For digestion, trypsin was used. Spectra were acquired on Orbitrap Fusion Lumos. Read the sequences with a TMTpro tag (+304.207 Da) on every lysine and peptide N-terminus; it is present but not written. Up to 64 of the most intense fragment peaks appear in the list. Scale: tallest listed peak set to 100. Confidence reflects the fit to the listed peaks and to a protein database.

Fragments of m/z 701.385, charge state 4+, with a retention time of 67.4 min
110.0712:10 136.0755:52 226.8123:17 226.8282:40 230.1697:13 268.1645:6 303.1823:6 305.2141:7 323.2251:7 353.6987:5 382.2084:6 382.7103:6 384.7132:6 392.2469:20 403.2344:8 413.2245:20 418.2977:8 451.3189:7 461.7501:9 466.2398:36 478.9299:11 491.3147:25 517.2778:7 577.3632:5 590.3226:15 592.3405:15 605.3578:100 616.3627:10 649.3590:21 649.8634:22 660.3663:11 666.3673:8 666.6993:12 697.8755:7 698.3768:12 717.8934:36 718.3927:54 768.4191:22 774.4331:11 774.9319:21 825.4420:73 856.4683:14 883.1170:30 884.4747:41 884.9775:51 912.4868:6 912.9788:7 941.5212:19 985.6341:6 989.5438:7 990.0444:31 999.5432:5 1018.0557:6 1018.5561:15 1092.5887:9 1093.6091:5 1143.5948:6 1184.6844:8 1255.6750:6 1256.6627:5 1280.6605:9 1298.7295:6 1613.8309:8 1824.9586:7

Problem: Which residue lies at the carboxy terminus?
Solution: Residue: arginine (R).

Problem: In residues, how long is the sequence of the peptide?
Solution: 19 residues.

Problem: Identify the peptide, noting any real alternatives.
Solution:
- SVNYGPLGYIHNGKIDYQR (0.99)

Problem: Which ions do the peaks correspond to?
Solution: 466.2398 (y(3)); 592.3405 (y(7) 2+); 649.3590 (y(8) 2+); 717.8934 (y(9) 2+); 478.9299 (y(9) 3+); 774.4331 (y(10) 2+); 884.4747 (y(12) 2+); 989.5438 (y(14) 2+); 1018.0557 (y(15) 2+); 392.2469 (b(1)); 491.3147 (b(2)); 605.3578 (b(3)); 768.4191 (b(4)); 825.4420 (b(5)); 1018.5561 (b(7)-NH3); 577.3632 (a(3)); 268.1645 (int(GPL)); 110.0712 (imm H); 136.0755 (imm Y); 305.2141 (cleaved tag); 649.8634 (y(8) 2+ isotope); 718.3927 (y(9) 2+ isotope); 884.9775 (y(12) 2+ isotope)